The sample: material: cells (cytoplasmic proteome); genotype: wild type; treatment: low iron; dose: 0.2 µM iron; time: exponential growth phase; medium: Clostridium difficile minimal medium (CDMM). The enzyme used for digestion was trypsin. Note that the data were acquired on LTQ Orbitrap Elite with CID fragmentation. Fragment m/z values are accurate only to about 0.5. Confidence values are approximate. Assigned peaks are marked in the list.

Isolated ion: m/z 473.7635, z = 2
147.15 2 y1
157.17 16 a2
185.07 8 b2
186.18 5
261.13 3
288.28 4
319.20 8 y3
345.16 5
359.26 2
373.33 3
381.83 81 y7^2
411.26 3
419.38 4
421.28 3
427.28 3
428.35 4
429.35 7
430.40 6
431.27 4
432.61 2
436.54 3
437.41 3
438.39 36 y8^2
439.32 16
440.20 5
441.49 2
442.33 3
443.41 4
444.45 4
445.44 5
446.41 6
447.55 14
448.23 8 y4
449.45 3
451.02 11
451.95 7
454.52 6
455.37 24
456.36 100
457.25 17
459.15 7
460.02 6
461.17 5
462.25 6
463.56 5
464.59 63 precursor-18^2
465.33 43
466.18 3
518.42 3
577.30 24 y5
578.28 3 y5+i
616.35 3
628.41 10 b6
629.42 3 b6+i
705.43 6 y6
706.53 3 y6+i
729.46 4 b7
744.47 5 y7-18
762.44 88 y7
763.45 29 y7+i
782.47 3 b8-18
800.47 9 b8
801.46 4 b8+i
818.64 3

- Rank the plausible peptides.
  AIGKEETAK
Certainty: almost certain, 99%
Not ruled out: nothing close

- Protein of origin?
  DUF8180 domain-containing protein (SAMEA1710456_02106, A0AAX3H0Z5), residues 85 to 93 (shared; other genes: 1).

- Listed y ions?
  y1, y3, y4, y5, y6, y7 and y8.

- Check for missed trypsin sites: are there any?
  The peptide has 1, after K4.

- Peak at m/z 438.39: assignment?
  Assignment for m/z 438.39: y8^2, i.e. the last 8 residues (IGKEETAK), charge 2+.